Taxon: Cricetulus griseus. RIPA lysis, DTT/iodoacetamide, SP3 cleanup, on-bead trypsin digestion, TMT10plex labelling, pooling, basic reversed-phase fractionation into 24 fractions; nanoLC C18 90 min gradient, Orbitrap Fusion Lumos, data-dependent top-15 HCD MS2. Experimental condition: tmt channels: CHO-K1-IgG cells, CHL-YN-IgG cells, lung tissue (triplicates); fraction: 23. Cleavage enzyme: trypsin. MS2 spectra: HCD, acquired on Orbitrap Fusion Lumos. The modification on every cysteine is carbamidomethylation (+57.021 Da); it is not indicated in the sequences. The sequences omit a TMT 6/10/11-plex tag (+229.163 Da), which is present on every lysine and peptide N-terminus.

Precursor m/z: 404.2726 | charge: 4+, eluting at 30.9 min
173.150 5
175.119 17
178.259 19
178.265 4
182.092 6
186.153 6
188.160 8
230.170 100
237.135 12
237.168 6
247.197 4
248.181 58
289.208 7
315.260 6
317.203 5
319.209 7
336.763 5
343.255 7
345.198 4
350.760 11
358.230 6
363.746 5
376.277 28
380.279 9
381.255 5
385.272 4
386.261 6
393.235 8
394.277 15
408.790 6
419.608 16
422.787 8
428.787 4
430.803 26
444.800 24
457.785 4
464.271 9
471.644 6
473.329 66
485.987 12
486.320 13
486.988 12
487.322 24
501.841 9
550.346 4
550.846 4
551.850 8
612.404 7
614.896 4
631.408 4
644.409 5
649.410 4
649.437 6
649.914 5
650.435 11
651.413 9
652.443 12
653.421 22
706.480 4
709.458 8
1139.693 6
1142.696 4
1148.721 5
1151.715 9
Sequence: LKSTPRPK
Chance of being right: 99%
Modifications: only the fixed ones
Monoisotopic mass: 1613.0597 Da
Matched intensity: 39%
Residues the ladder does not order: P5-R6
Fragment ions:
* 376.277 = y1
* 473.329 = y2
* 237.168 = y2++
* 363.746 = y4++
* 457.785 = y6++
* 343.255 = b1
* 350.760 = b2++
* 394.277 = b3++
* 444.800 = b4++
* 381.255 = b6+++
* 612.404 = y3-NH3
* 709.458 = y4-NH3
* 385.272 = b3-H2O++
* 315.260 = a1
* 230.170 = intact tag